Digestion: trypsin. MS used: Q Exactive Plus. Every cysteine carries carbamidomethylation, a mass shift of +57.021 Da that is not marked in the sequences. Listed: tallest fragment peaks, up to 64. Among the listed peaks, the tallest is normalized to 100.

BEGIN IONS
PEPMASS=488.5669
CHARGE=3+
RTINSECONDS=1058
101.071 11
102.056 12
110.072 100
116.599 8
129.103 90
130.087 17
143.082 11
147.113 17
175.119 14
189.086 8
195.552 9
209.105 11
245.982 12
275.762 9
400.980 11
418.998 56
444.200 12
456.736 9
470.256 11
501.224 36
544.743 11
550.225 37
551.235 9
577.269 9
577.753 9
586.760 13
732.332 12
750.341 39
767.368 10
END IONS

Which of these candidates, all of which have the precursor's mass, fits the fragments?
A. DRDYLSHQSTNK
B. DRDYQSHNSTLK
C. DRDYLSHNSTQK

It's C: DRDYLSHNSTQK.

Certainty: 99%
Fragment matches:
ion	m/z
imm(Q)	101.071
imm(H)	110.072
y1-18	129.103
y1-17	130.087
y1	147.113
internal-ST	189.086
b7^2+	444.200
b8^2+	501.224
b9^2+	544.743
b4	550.225
b6-18	732.332
b6	750.341